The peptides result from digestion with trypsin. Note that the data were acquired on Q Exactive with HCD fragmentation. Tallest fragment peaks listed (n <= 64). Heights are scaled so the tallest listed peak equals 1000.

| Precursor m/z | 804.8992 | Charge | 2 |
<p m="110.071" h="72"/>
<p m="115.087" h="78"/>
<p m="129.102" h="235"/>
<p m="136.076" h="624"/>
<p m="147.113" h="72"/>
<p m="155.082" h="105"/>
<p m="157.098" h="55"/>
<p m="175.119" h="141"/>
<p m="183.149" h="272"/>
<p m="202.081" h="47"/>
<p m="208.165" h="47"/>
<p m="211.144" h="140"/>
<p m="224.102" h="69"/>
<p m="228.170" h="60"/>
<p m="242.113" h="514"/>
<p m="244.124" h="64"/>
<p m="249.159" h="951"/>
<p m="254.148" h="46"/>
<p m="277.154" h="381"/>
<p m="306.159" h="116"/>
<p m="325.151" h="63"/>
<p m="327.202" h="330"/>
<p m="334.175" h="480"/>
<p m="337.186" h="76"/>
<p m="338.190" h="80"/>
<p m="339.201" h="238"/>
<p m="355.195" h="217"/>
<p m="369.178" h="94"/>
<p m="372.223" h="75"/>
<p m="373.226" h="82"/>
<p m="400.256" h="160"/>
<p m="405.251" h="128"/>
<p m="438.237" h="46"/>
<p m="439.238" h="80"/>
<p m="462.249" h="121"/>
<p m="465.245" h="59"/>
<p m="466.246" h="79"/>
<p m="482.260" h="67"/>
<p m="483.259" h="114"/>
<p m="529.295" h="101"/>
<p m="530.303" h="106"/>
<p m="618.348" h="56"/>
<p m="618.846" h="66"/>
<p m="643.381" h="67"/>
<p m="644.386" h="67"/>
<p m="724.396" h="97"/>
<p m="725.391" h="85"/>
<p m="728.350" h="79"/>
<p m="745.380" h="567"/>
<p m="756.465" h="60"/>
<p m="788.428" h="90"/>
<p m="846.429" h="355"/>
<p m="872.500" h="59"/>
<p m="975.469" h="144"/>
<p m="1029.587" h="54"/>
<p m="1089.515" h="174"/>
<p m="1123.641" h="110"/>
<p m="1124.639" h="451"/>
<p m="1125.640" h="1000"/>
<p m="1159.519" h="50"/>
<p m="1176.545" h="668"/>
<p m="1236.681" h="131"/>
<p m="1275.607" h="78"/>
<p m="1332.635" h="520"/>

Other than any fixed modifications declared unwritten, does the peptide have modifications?
No modification to report.

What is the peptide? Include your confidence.
YIGVSNETPWGVMR - 0.99

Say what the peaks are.
129.102 GV-CO internal | 136.076 imm. Y | 157.098 GV internal | 175.119 y1 | 202.081 SN internal | 249.159 a2 | 277.154 b2 | 306.159 y2 | 334.175 b3 | 462.249 y4 | 728.350 y6-NH3 | 745.380 y6 | 846.429 y7 | 975.469 y8 | 1089.515 y9 | 1159.519 y10-NH3 | 1176.545 y10 | 1275.607 y11 | 1332.635 y12